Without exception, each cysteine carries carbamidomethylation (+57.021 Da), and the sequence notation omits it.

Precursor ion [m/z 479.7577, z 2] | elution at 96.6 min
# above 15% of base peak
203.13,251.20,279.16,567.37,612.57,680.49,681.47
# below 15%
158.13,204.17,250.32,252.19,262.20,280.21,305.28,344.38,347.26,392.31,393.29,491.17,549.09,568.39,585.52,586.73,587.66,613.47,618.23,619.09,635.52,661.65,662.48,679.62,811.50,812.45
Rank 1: FMLVYTGK 99%
PTMs: none
Mass error: +1.5 ppm
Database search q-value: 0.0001
Precursor neutral mass: 957.501 Da
Order not shown by the fragments: V4-Y5, G7-K8
Fragment assignments: 204.17 (y2), 251.20 (a2), 279.16 (b2), 305.28 (y3), 392.31 (b3), 393.29 (b3 isotope), 567.37 (y5), 568.39 (y5 isotope), 680.49 (y6), 681.47 (y6 isotope), 811.50 (y7)

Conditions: Protease: trypsin. Fragmentation was done with CID. Fragments were measured at unit resolution, so match them within 0.5 m/z.